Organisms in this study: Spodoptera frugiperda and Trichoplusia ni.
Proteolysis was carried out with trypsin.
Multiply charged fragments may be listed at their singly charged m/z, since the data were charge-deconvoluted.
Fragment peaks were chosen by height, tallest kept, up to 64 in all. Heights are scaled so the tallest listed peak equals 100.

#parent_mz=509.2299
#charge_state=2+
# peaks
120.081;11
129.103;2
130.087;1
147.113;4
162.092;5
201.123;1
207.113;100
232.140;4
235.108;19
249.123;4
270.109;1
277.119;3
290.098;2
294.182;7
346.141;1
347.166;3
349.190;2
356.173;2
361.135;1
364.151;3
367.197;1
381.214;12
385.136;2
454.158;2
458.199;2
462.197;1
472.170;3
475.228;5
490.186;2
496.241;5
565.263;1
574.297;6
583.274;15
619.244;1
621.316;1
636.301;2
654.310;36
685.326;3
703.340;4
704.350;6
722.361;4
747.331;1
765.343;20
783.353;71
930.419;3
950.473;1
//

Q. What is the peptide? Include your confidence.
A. SFEASDSFK [0.99]

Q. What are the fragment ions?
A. 120.081 (imm F); 129.103 (y1-H2O); 130.087 (y1-NH3); 147.113 (y1); 207.113 (a2); 235.108 (b2); 249.123 (internal FE-CO); 277.119 (internal FE); 290.098 (internal SDS); 294.182 (y2); 346.141 (b3-H2O); 361.135 (internal ASDS); 364.151 (b3); 381.214 (y3); 496.241 (y4); 565.263 (y5-H2O); 583.274 (y5); 636.301 (y6-H2O); 654.310 (y6); 765.343 (y7-H2O); 783.353 (y7); 930.419 (y8)

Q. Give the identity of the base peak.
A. At m/z 207.113 the ion is a2, which denotes the first 2 residues (SF), charge 1+, minus CO.

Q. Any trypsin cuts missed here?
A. No missed cleavages.

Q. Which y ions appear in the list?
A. y1, y2, y3, y4, y5, y6, y7 and y8.

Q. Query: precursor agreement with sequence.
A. Error in ppm: +0.2 (calculated m/z 509.2298).